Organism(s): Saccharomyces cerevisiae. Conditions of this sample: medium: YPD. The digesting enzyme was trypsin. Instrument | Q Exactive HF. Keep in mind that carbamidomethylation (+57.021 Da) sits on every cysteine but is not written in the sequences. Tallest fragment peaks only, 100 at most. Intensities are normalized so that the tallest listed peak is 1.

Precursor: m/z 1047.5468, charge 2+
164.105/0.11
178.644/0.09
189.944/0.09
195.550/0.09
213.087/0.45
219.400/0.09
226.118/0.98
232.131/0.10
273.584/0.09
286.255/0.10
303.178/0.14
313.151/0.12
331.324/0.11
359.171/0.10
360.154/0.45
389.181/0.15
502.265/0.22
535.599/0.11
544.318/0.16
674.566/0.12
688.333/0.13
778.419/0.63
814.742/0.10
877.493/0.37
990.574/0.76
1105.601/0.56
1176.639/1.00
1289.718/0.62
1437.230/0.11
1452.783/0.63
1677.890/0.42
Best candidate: DTISPQYLADLVSFGAIGAR
Assignment confidence: near certain, 99%
Mods: none | Elemental formula: C94H148N24O30 | Bonds covered: 10 of 19 | Species: Saccharomyces cerevisiae | Neutral mass: 2093.079 Da | Residues whose order the peaks leave open: D1-S4, P5-Q6, S13-F14, G15-I17, G18-R20
Interpreted peaks: 303.18 is y3 +GAR, 544.32 is y6 +GAI, 778.42 is y8 +SF, 877.49 is y9 +V, 990.57 is y10 +L, 1105.60 is y11 +D, 1176.64 is y12 +A, 1289.72 is y13 +L, 1452.78 is y14 +Y, 1677.89 is y16 +PQ, 226.12 is int. PQ, 313.15 is int. SPQ, 389.18 is int. PQY, 502.27 is int. PQYL, 688.33 is int. PQYLAD